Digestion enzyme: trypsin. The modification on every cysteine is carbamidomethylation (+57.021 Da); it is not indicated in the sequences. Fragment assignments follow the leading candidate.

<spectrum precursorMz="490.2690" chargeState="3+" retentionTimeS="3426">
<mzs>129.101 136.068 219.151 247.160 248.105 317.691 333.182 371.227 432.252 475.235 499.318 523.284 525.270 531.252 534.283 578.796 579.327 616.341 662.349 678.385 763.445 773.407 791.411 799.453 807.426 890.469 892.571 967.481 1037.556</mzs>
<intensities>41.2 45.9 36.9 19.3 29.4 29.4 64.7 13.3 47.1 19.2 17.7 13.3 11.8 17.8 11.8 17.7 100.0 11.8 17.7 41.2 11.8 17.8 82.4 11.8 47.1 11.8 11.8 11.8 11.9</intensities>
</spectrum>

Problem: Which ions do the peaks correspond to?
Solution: 333.182 [y3] | 432.252 [y4] | 578.796 [y9++] | 579.327 [y5] | 662.349 [y11-NH3++] | 678.385 [y6] | 773.407 [b6-H2O] | 791.411 [b6] | 807.426 [y7] | 890.469 [b7] | 1037.556 [b8]

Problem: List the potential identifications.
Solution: KIAWYEVFVGEK
Assignment confidence: 99%

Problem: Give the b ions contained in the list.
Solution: b6, b7 and b8.

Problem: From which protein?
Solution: Isocitrate dehydrogenase [NADP] (icd, P56063, Helicobacter pylori), residues 65 to 76.

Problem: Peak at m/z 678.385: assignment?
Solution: The peak at m/z 678.385 is the ion y6, which here means the last 6 residues (VFVGEK), charge 1+.

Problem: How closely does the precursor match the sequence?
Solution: The calculated value is m/z 490.2660, and the resulting error is +6.1 ppm.